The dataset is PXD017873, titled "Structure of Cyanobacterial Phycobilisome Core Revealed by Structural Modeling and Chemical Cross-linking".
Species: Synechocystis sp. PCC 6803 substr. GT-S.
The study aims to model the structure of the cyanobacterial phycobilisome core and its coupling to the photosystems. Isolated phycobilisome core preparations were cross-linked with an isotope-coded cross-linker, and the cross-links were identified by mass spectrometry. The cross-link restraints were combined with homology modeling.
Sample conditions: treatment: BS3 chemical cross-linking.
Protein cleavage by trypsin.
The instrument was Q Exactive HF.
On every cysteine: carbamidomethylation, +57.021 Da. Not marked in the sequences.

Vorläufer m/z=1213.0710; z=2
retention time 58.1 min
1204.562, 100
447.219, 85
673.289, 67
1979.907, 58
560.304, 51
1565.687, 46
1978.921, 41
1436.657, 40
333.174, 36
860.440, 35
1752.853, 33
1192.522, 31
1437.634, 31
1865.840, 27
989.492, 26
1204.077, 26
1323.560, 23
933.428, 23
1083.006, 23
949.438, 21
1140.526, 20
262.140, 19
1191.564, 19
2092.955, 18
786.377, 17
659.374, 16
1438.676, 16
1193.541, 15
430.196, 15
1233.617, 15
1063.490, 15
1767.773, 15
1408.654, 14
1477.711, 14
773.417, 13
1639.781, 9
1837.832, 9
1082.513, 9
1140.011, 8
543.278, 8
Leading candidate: TREGNDLYNEMIESNVINADK (firm, 99%)
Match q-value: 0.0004
Measured neutral mass: 2424.127 Da
Residues the ladder does not order: T1-D6
Peaks accounted for:
262.140,y2 +DK
333.174,y3 +A
447.219,y4 +N
560.304,y5 +I
659.374,y6 +V
773.417,y7 +N
860.440,y8 +S
989.492,y9 +E
1233.617,y11 +MI
1639.781,y14 +YNE
1752.853,y15 +L
673.289,b6
786.377,b7 +L
949.438,b8 +Y
1063.490,b9 +N
1192.522,b10 +E
1323.560,b11 +M
1436.657,b12 +I
1565.687,b13 +E
1865.840,b16 +SNV
933.428,b16^2
1978.921,b17 +I
2092.955,b18 +N
1082.513,b19^2 +A
1140.011,b20^2 +D
430.196,y4-NH3
543.278,y5-NH3
1408.654,a12
1837.832,a16
1204.077,prec-H2O^2
1204.562,prec-NH3^2